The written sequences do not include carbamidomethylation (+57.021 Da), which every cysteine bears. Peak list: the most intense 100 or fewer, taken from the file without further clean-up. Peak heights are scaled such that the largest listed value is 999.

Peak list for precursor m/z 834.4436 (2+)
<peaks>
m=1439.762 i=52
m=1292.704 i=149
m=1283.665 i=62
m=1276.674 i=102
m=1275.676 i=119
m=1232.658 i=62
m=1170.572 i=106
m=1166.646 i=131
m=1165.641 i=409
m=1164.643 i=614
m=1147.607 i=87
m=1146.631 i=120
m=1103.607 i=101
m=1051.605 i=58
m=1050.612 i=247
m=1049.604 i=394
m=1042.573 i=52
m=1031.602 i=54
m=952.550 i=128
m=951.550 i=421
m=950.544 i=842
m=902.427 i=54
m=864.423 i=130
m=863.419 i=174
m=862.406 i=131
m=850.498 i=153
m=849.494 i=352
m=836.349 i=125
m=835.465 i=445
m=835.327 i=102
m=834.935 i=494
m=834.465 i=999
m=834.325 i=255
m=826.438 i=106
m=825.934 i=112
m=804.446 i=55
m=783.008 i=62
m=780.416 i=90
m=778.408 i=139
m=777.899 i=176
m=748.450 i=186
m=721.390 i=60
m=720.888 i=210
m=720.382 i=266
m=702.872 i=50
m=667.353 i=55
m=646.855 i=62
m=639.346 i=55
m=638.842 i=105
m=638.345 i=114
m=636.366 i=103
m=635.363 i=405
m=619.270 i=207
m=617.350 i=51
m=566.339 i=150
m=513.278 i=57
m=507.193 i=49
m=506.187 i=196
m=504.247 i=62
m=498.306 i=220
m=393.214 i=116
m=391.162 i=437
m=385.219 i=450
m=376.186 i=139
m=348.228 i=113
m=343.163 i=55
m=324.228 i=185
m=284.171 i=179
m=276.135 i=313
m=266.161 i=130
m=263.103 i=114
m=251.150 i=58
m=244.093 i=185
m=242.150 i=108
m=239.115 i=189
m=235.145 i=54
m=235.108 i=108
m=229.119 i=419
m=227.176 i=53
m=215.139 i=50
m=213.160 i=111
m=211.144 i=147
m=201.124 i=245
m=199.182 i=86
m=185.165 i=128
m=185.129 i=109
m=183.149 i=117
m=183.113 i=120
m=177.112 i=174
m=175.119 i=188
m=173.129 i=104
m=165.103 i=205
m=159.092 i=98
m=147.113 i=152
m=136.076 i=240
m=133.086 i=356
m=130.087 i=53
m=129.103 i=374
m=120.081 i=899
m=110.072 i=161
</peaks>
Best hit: IDFQDVTTLHITHK
Confidence: 99%
Modifications: none | Elemental formula: C75H118N20O23 | Explained intensity: 65% | From protein: Protein FAM187B (FAM187B, Q17R55) | Neutral mass: 1666.873 Da | Order not shown by the fragments: none
What each peak is: 110.072 imm(H) | 120.081 imm(F) | 129.103 y(1)-H2O | 130.087 y(1)-NH3 | 147.113 y(1) | 201.124 a(2) | 215.139 int TL | 229.119 b(2) | 235.108 int DF-CO | 239.115 int TH | 244.093 int QD | 251.150 int LH | 263.103 int DF | 266.161 y(2)-H2O | 276.135 int FQ | 284.171 y(2) | 343.163 int QDV | 376.186 b(3) | 385.219 y(3) | 391.162 int DFQ | 498.306 y(4) | 504.247 b(4) | 506.187 int DFQD | 507.193 int DFQD iso1 | 617.350 y(5)-H2O | 619.270 b(5) | 635.363 y(5) | 636.366 y(5) iso1 | 638.345 y(11)-NH3++ | 638.842 y(11)-NH3++ iso1 | 639.346 y(11)-NH3++ iso2 | 646.855 y(11)++ | 720.382 y(12)++ | 720.888 y(12)++ iso1 | 721.390 y(12)++ iso2 | 748.450 y(6) | 777.899 y(13)++ | 825.934 parent-NH3++ | 826.438 parent-NH3++ iso1 | 849.494 y(7) | 850.498 y(7) iso1 | 902.427 b(8)-H2O | 950.544 y(8) | 951.550 y(8) iso1 | 952.550 y(8) iso2 | 1031.602 y(9)-H2O | 1049.604 y(9) | 1050.612 y(9) iso1 | 1146.631 y(10)-H2O | 1147.607 y(10)-NH3 | 1164.643 y(10) | 1165.641 y(10) iso1 | 1166.646 y(10) iso2 | 1170.572 b(10) | 1275.676 y(11)-NH3 | 1276.674 y(11)-NH3 iso1 | 1283.665 b(11) | 1292.704 y(11) | 1439.762 y(12)

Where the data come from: Organism(s): Homo sapiens. Ions fragmented via HCD.